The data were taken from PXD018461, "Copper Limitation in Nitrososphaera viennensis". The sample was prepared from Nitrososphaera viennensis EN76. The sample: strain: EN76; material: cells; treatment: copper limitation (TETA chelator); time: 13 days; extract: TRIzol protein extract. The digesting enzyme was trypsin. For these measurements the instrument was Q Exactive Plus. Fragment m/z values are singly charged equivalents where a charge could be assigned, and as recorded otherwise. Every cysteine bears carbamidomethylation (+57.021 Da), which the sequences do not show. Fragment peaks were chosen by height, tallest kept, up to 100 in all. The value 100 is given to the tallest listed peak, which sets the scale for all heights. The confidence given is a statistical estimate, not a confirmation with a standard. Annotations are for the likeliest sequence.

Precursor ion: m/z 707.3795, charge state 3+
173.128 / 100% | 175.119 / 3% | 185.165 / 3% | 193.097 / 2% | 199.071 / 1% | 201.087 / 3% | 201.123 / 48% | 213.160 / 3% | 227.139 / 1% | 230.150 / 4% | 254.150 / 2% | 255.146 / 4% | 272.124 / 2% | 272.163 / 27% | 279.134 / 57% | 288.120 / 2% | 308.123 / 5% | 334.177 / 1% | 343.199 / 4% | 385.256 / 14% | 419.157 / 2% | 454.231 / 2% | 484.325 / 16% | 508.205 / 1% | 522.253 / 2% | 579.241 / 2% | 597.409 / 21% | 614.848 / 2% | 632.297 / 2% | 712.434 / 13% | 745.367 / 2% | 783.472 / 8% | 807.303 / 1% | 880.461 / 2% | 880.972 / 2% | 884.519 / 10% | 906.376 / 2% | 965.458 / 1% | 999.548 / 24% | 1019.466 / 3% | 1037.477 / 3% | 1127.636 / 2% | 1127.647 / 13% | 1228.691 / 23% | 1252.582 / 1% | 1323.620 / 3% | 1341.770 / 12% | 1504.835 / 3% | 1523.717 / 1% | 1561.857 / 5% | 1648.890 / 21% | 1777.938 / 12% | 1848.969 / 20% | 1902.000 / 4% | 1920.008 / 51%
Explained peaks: y1 (175.119), y3 (385.256), y4 (484.325), y5 (597.409), y6 (712.434), y7 (783.472), y8 (884.519), y9 (999.548), y10 (1127.647), y11 (1228.691), y11²⁺ (614.848), y12 (1341.770), y13 (1504.835), y14 (1561.857), y15 (1648.890), y16 (1777.938), y18 (1920.008), b2 (201.123), b3 (272.163), b4 (343.199), b15 (1523.717), b18 (1848.969), y2-NH3 (255.146), y16-H2O²⁺ (880.461), y18-H2O (1902.000), b3-H2O (254.150), b5-H2O (454.231), a2 (173.128), int. IV-CO (185.165), int. AE (201.087), int. IV (213.160), int. TK (230.150), int. AAE (272.124), int. AES (288.120), int. SGY (308.123), int. GYL (334.177)
Peptide: SLAAESGYLTKDTADIVLPR
Confidence: near certain
Not ruled out: nothing close
Elemental formula: C93H154N24O32
Calculated mass: 2119.1161 Da
Precursor mass error: +0.3 ppm
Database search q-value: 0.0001
From protein: Large ribosomal subunit protein uL10 (rpl10p, A0A060HH77)
Neutral mass: 2119.117 Da
Order not shown by the fragments: S1-L2